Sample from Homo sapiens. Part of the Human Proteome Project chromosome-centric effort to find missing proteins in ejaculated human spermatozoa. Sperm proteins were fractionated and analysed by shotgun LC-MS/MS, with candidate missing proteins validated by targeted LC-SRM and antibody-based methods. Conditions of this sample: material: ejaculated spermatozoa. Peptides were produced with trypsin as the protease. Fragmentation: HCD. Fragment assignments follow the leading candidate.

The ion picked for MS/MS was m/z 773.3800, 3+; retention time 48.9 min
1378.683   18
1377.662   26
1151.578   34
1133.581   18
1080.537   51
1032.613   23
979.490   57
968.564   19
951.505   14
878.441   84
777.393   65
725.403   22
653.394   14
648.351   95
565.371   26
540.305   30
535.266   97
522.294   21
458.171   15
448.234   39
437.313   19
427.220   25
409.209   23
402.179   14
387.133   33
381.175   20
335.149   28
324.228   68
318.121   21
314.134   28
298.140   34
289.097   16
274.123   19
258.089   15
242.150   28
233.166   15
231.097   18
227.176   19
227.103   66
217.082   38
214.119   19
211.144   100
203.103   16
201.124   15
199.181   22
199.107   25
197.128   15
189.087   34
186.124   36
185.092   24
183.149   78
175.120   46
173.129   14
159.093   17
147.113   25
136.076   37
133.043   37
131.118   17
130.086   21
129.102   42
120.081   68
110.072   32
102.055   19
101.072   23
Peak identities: 175.120 -> y1; 335.149 -> y2; 448.234 -> y3; 535.266 -> y4; 648.351 -> y5; 777.393 -> y6; 878.441 -> y7; 979.490 -> y8; 1080.537 -> y9; 1151.578 -> y10; 1377.662 -> y12; 217.082 -> b2; 314.134 -> b3; 427.220 -> b4; 540.305 -> b5; 653.394 -> b6; 318.121 -> y2-NH3; 409.209 -> b4-H2O; 522.294 -> b5-H2O; 189.087 -> a2; 173.129 -> LS-CO internal; 183.149 -> PL-CO internal; 185.092 -> TT-H2O internal; 199.107 -> EP-CO internal; 199.181 -> LL-CO internal; 201.124 -> LS internal; 203.103 -> TT internal; 211.144 -> PL internal; 227.103 -> EP internal; 227.176 -> LL internal; 231.097 -> TE internal; 242.150 -> LQ internal; 258.089 -> C(cam)P internal; 274.123 -> LC(cam) internal; 289.097 -> QC(cam) internal; 298.140 -> PEA internal; 324.228 -> PLL internal; 387.133 -> C(cam)PE internal; 402.179 -> LQC(cam) internal; 437.313 -> PLLL internal; 458.171 -> C(cam)PEA internal; 565.371 -> PLLLQ internal; 725.403 -> PLLLQC(cam) internal; 101.072 -> immonium Q; 102.055 -> immonium E; 133.043 -> immonium C(cam)
ID: SEPLLLQC(cam)PEATTTELSLC(cam)R (prob. 90%)
Calculated monoisotopic mass: 2317.1294 Da | Precursor error: -4.8 ppm | Protein match: Probable E3 ubiquitin-protein ligase TRIML1 (TRIML1, Q8N9V2) | Position in protein: 254-273 | Species: Homo sapiens | Order not fixed by the main ion series: S1-E2, Q7-C8, P9-E10